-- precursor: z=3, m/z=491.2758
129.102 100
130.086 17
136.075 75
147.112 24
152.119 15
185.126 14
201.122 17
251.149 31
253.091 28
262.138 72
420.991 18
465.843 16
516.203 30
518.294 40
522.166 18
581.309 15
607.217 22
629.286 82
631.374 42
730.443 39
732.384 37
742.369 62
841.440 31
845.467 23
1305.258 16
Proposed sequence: RDDEIIVIAGKDK
Estimated probability: 99%
Elemental formula: C63H110N18O22
Precursor mass error: +0.9 ppm
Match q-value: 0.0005
Stretches of unproven order: R1-E4, A9-K11
Fragment assignments: [(147.112, "y1"), (262.138, "y2"), (518.294, "y5"), (631.374, "y6"), (730.443, "y7"), (516.203, "b4"), (629.286, "b5"), (742.369, "b6"), (841.440, "b7"), (129.102, "y1-H2O"), (130.086, "y1-NH3"), (185.126, "internal-IA")]

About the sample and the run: The protein sample was treated with trypsin for digestion. Data were collected with HCD fragmentation on Orbitrap Fusion Lumos.